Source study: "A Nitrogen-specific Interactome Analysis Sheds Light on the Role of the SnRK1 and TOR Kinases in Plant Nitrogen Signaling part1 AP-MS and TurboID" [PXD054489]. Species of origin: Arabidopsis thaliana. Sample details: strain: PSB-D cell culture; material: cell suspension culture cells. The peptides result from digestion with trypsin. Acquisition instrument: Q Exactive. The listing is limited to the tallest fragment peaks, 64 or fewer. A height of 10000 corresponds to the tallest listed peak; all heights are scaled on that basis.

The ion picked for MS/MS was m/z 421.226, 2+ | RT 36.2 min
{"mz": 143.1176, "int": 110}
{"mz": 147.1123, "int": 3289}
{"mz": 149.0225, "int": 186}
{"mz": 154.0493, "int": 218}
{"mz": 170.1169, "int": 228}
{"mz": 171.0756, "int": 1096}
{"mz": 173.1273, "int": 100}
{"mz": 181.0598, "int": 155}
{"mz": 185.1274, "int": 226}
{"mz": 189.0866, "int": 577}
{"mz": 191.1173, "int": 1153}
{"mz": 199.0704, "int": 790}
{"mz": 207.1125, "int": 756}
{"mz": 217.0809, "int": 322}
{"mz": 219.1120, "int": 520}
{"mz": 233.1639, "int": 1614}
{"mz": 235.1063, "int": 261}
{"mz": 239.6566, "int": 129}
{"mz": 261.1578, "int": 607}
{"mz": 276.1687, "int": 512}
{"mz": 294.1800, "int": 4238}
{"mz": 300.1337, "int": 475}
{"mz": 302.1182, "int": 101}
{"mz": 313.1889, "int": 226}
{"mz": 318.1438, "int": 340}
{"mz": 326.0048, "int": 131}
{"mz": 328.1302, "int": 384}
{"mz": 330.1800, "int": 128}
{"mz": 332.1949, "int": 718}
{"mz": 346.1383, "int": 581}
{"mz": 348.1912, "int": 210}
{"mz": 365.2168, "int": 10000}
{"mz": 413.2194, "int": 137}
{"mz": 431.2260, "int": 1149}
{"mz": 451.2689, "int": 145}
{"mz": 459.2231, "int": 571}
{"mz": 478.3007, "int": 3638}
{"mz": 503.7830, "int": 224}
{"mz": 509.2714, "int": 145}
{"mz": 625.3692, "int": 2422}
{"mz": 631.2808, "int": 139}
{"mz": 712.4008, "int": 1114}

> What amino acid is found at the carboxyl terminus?
Lysine, symbol K.

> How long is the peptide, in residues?
Number of residues: 7.

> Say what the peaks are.
y1 (147.11), internal IA (185.13), a2 (189.09), internal AF-CO (191.12), b2-H2O (199.07), internal SF-CO (207.11), b2 (217.08), internal AF (219.11), internal FI-CO (233.16), internal SF (235.11), y4 2+ (239.66), internal FI (261.16), y2-H2O (276.17), y2 (294.18), y5 2+ (313.19), internal FIA (332.19), b3-H2O (346.14), y3-NH3 (348.19), y3 (365.22), b4-H2O (459.22), y4 (478.30), y5 (625.37), y6 (712.40)

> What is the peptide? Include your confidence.
ESFIAFK
Probability correct: 0.99

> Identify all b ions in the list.
b2.